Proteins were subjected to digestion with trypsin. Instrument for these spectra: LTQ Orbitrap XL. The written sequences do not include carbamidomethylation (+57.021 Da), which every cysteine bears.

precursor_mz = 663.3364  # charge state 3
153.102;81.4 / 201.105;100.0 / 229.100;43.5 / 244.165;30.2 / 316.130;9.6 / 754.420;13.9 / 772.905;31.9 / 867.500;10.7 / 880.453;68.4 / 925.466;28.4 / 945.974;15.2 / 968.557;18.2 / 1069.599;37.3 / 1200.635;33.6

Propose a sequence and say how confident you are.
  PMSQGSTVMTTLERPQPK - 0.99

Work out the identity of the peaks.
201.105: a2+; 229.100: b2+; 244.165: y2+; 316.130: b3+; 754.420: y6+; 772.905: y14++; 867.500: y7+; 880.453: y16++; 945.974: y17++; 968.557: y8+; 1069.599: y9+; 1200.635: y10+